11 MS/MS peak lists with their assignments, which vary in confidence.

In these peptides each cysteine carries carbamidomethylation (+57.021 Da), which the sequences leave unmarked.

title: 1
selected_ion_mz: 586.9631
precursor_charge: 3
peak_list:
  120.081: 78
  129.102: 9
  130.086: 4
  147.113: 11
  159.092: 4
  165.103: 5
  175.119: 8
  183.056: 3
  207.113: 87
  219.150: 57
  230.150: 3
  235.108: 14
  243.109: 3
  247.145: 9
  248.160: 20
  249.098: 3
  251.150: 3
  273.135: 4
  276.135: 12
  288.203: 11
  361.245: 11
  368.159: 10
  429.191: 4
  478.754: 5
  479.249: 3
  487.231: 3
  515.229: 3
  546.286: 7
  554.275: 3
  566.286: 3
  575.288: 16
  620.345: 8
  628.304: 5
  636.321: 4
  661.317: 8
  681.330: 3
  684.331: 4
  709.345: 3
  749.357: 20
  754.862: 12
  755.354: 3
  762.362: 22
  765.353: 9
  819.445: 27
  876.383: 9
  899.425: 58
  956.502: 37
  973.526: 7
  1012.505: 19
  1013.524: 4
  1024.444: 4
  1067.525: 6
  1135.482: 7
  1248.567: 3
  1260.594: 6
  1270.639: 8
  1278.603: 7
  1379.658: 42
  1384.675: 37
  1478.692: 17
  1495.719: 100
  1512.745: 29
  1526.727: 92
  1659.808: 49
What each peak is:
- y12-17, 1495.719
- imm. F, 120.081
- a2, 219.150
- y13, 1659.808
- y8, 956.502
- y11, 1384.675
- y12, 1512.745
- y7, 819.445
- y2, 248.160
- int(FQ), 276.135
- y1, 147.113
- y3, 361.245
- y1-18, 129.102
- b2, 247.145
- y5, 620.345
- y10, 1270.639
- y9-17, 1067.525
- y8^2+, 478.754
- int(QNW), 429.191
- imm. W, 159.092
- y11-17^2+, 684.331
- y1-17, 130.086
- y2-18, 230.150
- int(QN), 243.109
Possible sequences:
- VFQNWQHAQMQLTK [confident, 99%]

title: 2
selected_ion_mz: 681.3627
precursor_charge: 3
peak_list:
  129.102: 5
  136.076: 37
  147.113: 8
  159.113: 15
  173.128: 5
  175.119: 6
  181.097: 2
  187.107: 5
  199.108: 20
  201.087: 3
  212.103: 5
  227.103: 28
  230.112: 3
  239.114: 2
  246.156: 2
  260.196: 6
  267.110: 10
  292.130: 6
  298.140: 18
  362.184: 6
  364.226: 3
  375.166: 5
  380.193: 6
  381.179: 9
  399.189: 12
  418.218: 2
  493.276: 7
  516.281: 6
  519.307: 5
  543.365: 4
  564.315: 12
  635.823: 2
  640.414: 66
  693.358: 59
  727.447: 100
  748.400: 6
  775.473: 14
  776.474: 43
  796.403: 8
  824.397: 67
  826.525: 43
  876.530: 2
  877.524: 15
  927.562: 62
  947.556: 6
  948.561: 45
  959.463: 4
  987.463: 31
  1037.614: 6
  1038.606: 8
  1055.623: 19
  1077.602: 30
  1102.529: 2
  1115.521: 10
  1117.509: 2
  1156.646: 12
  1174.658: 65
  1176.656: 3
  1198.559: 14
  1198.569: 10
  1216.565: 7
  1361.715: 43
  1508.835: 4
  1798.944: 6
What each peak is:
- y7, 727.447
- b7, 824.397
- y6, 640.414
- y9, 927.562
- b6, 693.358
- imm. Y, 136.076
- b8, 987.463
- y10, 1055.623
- int(VS-28), 159.113
- b10-18, 1198.559
- b5, 564.315
- b9, 1115.521
- b2, 267.110
- a7, 796.403
- b4, 493.276
- b10, 1216.565
- y1, 175.119
- int(YQ), 292.130
- b3-18, 362.184
- b3, 380.193
- y10-18, 1037.614
- int(VS), 187.107
- int(QT-18), 212.103
- y10-18^2+, 519.307
- a8, 959.463
- y5, 543.365
- y7^2+, 364.226
- int(QT), 230.112
- int(AE), 201.087
- y2, 246.156
- a2, 239.114
Possible sequences:
- HELLAEMYQTVSPALIAR [confident, 99%]
Organism: Trichoplusia ni

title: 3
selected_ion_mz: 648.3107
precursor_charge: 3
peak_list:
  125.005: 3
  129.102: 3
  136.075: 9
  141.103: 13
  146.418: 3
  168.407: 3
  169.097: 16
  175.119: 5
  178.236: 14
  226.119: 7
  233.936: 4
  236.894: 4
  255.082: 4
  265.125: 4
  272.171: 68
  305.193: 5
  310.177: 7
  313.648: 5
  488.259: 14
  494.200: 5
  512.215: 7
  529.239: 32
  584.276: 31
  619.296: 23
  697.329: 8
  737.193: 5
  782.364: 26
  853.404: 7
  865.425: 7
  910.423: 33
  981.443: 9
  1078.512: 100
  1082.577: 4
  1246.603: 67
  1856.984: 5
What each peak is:
- y10, 1078.512
- y12, 1246.603
- y8, 910.423
- b6, 529.239
- y6, 782.364
- y5, 619.296
- int(PA), 169.097
- y4, 488.259
- int(PA-28), 141.103
- imm. Y, 136.075
- b8, 697.329
- y7, 853.404
- int(QP), 226.119
- b10, 865.425
- b6-17, 512.215
- y1, 175.119
Possible sequences:
- QSAGGQPAPAPAGAYMAQNR [confident, 99%]

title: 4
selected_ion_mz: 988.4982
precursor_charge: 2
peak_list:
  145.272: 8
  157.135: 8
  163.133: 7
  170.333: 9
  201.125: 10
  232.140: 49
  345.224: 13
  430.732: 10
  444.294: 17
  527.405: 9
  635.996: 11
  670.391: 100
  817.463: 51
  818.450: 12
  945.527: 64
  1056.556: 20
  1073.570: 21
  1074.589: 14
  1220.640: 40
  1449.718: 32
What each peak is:
- y6, 670.391
- y8, 945.527
- y7, 817.463
- y2, 232.140
- y10, 1220.640
- y12, 1449.718
- y9, 1073.570
- y9-17, 1056.556
- y4, 444.294
- y3, 345.224
- a2, 201.125
Possible sequences:
- LDIGQNDFQQFPEVIGR [confident, 99%]

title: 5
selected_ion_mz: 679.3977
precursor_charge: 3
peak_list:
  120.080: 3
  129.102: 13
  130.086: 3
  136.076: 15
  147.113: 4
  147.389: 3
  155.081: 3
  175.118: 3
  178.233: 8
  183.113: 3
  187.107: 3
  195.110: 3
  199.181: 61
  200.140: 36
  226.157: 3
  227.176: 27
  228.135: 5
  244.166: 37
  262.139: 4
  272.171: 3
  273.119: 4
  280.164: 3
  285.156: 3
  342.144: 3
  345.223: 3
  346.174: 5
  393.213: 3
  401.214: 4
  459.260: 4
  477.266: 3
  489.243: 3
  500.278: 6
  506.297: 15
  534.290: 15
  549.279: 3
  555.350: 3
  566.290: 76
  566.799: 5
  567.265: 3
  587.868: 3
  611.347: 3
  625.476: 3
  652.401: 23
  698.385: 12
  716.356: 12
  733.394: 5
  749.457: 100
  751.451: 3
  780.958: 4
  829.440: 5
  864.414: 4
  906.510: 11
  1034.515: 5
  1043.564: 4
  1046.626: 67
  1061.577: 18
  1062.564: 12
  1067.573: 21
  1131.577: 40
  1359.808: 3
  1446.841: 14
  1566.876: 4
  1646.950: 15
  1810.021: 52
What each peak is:
- y7, 749.457
- y10, 1046.626
- a2, 199.181
- y17, 1810.021
- y2, 244.166
- b2, 227.176
- y6, 652.401
- y16, 1646.950
- imm. Y, 136.076
- int(PPPTL), 506.297
- y14, 1446.841
- y1-18, 129.102
- int(SGQ), 273.119
- b4-18, 459.260
- y1, 147.113
- int(SGQK), 401.214
- y5, 555.350
- y13, 1359.808
- y1-17, 130.086
- b4, 477.266
- y2-18, 226.157
- y11^2+, 587.868
- int(PPPT), 393.213
Possible sequences:
- IIYSISGQKPTVPPPTLPK [confident, 99%]
Organism: Trichoplusia ni

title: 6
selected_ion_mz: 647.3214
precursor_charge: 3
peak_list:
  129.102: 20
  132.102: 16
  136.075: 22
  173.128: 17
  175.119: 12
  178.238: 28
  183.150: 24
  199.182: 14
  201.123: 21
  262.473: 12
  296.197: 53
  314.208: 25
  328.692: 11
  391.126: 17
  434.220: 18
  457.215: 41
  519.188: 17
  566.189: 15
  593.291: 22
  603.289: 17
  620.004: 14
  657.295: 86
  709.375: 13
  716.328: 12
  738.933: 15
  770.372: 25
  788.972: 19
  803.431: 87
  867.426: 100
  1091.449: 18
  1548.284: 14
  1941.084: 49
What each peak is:
- y7, 867.426
- y7-64, 803.431
- y5, 657.295
- b3-18, 296.197
- y3, 457.215
- b3, 314.208
- y6, 770.372
- imm. Y, 136.075
- y5-64, 593.291
- b2, 201.123
- y1-18, 129.102
- y7^2+, 434.220
- int(QQM[Oxidation]D), 519.188
- a2, 173.128
- int(QM[Oxidation]D), 391.126
Possible sequences:
- LSILQQM[Oxidation]DQPIAEYM[Oxidation]K [probable, 90%]

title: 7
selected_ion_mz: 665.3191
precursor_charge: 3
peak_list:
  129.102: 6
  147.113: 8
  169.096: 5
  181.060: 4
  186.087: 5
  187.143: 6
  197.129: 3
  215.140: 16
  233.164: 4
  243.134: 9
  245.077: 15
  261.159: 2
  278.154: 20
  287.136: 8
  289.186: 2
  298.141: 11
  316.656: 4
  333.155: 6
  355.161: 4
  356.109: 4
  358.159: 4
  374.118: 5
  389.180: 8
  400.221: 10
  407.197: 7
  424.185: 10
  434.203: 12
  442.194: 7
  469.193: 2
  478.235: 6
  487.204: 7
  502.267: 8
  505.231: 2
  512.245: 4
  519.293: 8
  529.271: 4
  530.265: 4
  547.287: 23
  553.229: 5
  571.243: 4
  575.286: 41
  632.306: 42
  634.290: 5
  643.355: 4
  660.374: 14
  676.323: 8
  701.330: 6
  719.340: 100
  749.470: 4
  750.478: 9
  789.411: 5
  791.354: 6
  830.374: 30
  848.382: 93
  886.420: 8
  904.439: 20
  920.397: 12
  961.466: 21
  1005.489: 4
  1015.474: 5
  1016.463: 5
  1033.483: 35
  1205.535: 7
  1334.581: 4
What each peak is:
- y7, 719.340
- y8, 848.382
- y6, 632.306
- y5, 575.286
- b9, 1033.483
- y8-18, 830.374
- b5, 547.287
- y9, 961.466
- y2, 278.154
- b8, 904.439
- b2, 215.140
- int(ED), 245.077
- b6, 660.374
- int(TGQF), 434.203
- int(PAE), 298.141
- b4, 400.221
- int(IE), 243.134
- int(TGQ), 287.136
- y1, 147.113
- a5, 519.293
- y3, 407.197
- int(IEDE), 487.204
- y11, 1205.535
- a2, 187.143
- int(GQF), 333.155
- y4, 478.235
- y7-18, 701.330
- y1-18, 129.102
- b7, 789.411
- int(GQ), 186.087
- b9-18, 1015.474
- int(EDE), 374.118
- int(PA), 169.096
- b9-17, 1016.463
- y6^2+, 316.656
- int(EDE-18), 356.109
- b5-17, 530.265
- int(FI-28), 233.164
- y12, 1334.581
- int(GPAE), 355.161
- int(IED), 358.159
- a9, 1005.489
- b2-18, 197.129
- int(FI), 261.159
- int(FIED), 505.231
Possible sequences:
- ITGQFIEDEIESGPAEMK [confident, 99%]

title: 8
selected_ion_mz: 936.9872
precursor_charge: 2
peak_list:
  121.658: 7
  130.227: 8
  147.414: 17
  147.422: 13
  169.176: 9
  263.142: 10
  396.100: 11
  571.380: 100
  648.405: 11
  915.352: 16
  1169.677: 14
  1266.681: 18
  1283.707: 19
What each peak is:
- y5, 571.380
- y12, 1283.707
- y12-17, 1266.681
Possible sequences:
- SSTSQVNAQGDNIPITIK [possible, 60%]

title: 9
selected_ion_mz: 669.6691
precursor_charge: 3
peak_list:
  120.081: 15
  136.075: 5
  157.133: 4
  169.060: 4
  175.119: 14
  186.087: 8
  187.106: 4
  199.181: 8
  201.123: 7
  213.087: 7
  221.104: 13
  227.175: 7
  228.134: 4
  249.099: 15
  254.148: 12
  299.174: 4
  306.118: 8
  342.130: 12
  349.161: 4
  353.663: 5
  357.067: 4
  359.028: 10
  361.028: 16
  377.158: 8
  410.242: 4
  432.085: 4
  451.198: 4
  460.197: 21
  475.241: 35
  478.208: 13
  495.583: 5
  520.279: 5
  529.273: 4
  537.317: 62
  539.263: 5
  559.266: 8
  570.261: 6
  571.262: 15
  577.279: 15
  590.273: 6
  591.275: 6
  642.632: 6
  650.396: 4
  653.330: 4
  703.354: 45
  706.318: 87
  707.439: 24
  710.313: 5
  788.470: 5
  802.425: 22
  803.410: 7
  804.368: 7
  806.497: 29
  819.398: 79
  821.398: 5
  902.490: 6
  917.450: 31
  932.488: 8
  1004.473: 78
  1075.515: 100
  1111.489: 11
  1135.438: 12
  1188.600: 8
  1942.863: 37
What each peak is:
- y9, 1075.515
- b7, 706.318
- b8, 819.398
- y8, 1004.473
- y5, 703.354
- y3, 475.241
- y7, 917.450
- y6, 802.425
- b5-18, 460.197
- b2, 249.099
- b6, 577.279
- y1, 175.119
- a2, 221.104
- b5, 478.208
- b4, 377.158
- int(LI-28), 199.181
- b3, 306.118
- b6-18, 559.266
- y10, 1188.600
- b9, 932.488
- int(LI), 227.175
- int(TV), 201.123
- y4, 590.273
- imm. Y, 136.075
- b7^2+, 353.663
- a4, 349.161
Possible sequences:
- [Gln->pyro-Glu]-QHGATVELIASDVLDHYR [confident, 99%]

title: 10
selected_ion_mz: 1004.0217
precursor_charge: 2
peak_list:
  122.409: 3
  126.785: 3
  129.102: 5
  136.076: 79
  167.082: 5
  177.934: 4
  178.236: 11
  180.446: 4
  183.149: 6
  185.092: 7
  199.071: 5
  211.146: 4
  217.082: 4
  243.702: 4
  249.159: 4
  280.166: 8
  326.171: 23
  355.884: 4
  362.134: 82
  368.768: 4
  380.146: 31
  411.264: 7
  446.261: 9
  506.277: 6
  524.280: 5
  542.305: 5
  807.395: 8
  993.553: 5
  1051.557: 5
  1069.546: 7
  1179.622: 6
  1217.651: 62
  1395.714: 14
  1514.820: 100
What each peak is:
- y14, 1514.820
- b3-18, 362.134
- imm. Y, 136.076
- y11, 1217.651
- b3, 380.146
- y4, 446.261
- y7, 807.395
- int(PS), 185.092
- int(IPSI), 411.264
- int(IP-28), 183.149
- b2-18, 199.071
- int(PS-18), 167.082
- int(PTIVM), 542.305
- b2, 217.082
- int(IP), 211.146
Possible sequences:
- DTYIPSIPTIVMTEPTKT [probable, 90%]
Organism: Trichoplusia ni

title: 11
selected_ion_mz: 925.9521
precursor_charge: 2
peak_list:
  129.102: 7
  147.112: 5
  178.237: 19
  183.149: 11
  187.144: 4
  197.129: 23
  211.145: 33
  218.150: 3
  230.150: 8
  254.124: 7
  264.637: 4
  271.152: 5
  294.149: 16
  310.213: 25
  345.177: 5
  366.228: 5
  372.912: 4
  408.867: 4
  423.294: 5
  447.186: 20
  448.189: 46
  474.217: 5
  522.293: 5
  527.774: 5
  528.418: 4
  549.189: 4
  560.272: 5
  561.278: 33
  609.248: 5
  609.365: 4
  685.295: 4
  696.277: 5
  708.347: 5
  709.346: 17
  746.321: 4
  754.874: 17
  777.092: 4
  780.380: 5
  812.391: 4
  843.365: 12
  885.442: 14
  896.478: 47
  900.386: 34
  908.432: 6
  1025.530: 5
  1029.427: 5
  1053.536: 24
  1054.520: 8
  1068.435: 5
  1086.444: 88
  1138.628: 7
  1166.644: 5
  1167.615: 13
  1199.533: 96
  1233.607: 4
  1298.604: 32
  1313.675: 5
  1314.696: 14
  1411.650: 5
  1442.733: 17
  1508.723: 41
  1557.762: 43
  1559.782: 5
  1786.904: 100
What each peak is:
- b13, 1557.762
- b9, 1053.536
- b12, 1442.733
- y2, 294.149
- y2-64, 230.150
- b2-17, 254.124
- y1-18, 129.102
- b2, 271.152
- y1, 147.112
- y3-64, 345.177
- b7, 812.391
- y5, 685.295
Possible sequences:
- NRPVEESLQLFEDM[Oxidation]K [probable, 90%]

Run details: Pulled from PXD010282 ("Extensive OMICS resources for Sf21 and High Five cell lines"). The study covers Spodoptera frugiperda and Trichoplusia ni. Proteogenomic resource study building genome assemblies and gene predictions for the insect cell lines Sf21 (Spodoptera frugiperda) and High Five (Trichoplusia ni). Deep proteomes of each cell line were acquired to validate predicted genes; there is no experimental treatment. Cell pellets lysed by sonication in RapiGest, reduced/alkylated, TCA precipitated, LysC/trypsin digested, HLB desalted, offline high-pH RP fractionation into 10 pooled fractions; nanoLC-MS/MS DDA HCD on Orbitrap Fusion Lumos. The proteins were cleaved with trypsin. The peak lists were processed by MaxQuant, which moves fragments of known charge to their 1+ m/z.